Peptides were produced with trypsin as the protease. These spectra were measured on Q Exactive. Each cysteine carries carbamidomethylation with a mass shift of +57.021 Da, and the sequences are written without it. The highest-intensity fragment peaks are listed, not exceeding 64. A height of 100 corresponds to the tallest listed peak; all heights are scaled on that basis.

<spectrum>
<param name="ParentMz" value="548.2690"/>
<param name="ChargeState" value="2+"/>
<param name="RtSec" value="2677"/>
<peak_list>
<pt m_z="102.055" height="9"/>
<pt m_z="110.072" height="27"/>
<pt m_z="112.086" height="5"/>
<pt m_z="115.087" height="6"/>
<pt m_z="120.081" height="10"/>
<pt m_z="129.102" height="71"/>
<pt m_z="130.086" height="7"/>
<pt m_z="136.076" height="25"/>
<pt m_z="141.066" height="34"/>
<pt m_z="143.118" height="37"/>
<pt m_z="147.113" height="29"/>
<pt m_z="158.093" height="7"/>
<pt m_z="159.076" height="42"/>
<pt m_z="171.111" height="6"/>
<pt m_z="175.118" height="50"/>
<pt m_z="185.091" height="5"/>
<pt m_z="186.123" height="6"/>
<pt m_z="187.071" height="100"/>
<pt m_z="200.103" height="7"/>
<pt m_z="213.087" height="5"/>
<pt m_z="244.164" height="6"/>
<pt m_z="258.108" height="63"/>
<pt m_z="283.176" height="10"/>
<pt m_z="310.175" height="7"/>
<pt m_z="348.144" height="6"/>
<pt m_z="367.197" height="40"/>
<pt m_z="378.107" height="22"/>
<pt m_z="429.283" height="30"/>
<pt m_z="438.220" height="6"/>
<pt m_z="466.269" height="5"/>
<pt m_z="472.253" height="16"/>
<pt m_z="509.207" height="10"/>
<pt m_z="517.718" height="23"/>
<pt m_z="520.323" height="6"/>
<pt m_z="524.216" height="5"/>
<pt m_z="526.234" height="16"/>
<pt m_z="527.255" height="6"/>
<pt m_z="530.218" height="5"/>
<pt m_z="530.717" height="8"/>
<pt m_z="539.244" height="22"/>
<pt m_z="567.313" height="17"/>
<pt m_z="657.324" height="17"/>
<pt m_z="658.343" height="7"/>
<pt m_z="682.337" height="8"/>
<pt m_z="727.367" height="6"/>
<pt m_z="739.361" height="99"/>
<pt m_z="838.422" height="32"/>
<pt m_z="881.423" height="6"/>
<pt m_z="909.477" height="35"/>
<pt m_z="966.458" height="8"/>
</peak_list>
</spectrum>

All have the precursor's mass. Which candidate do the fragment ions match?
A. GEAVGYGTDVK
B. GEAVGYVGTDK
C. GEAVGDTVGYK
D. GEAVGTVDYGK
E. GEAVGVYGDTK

Answer: C
Matched fragment ions of the b and y series: 7 for A, 7 for B, 11 for C, 8 for D and 7 for E.

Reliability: very strong
Matched peaks: 187.071 is b2; 739.361 is y7; 129.102 is y1-H2O; 258.108 is b3; 159.076 is a2; 367.197 is y3; 143.118 is int. AV-CO; 909.477 is y9; 838.422 is y8; 147.113 is y1; 136.076 is immonium Y; 567.313 is y5; 102.055 is immonium E; 682.337 is y6; 130.086 is y1-NH3; 310.175 is y2; 171.111 is int. AV; 466.269 is y4